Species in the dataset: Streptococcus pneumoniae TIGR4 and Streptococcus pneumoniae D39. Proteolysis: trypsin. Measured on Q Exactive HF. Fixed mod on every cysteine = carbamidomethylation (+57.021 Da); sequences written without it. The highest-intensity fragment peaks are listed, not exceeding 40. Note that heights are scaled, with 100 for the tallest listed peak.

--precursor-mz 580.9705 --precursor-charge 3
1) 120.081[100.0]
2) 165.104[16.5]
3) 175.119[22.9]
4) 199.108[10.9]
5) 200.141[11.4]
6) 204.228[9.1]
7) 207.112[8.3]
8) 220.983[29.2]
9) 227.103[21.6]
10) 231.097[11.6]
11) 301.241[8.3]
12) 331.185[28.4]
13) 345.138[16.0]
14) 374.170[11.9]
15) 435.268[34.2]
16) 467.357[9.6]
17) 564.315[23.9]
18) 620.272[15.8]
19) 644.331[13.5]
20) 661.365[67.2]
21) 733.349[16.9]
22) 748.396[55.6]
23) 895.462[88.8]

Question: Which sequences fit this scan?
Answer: FQTENILFSPEFLR
Conf.: near certain

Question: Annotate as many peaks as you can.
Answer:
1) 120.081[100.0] imm F
2) 165.104[16.5] n/a
3) 175.119[22.9] y1
4) 199.108[10.9] internal PE-CO
5) 200.141[11.4] n/a
6) 204.228[9.1] n/a
7) 207.112[8.3] n/a
8) 220.983[29.2] n/a
9) 227.103[21.6] internal PE
10) 231.097[11.6] internal TE
11) 301.241[8.3] n/a
12) 331.185[28.4] y5^2+
13) 345.138[16.0] internal TEN
14) 374.170[11.9] internal PEF
15) 435.268[34.2] y3
16) 467.357[9.6] n/a
17) 564.315[23.9] y4
18) 620.272[15.8] b5
19) 644.331[13.5] y5-NH3
20) 661.365[67.2] y5
21) 733.349[16.9] b6
22) 748.396[55.6] y6
23) 895.462[88.8] y7